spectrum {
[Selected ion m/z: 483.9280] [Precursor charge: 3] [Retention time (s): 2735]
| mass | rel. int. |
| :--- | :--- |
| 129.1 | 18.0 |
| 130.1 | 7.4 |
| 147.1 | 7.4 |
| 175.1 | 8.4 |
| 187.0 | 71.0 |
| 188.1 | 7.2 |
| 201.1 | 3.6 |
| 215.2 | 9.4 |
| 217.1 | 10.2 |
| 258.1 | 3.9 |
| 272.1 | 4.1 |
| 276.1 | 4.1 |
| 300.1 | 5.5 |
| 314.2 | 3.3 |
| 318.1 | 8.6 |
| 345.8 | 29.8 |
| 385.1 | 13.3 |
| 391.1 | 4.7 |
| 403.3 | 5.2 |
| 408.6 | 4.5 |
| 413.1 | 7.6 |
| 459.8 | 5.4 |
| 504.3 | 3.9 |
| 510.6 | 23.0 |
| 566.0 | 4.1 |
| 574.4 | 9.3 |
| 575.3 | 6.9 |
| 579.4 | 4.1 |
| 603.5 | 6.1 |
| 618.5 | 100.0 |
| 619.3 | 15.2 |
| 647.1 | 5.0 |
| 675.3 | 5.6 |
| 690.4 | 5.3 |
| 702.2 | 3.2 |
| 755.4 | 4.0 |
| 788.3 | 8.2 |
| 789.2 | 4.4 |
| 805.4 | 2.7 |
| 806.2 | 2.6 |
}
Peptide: TLSETLDVYRPR (0.99)
PTMs: none
Monoisotopic mass: 1448.7623 Da
Precursor error: -0.1 ppm
Cleavages seen: 7 of 11
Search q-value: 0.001
Residues whose order the peaks leave open: T1-L2, S3-E4, V8-R10
Marked peaks: [(175.1, "y1"), (187.0, "a2"), (215.2, "b2"), (272.1, "y2"), (345.8, "y5^2+"), (459.8, "y7^2+"), (510.6, "y8^2+"), (574.4, "y4-NH3"), (618.5, "y10^2+"), (690.4, "y5"), (805.4, "y6")]

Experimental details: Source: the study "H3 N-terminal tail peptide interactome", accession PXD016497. Sample origin: Xenopus laevis. Enzyme used for proteolysis: trypsin. How were the spectra acquired? On Orbitrap Fusion, using HCD. Low-resolution MS/MS; allow 0.5 m/z on fragment masses.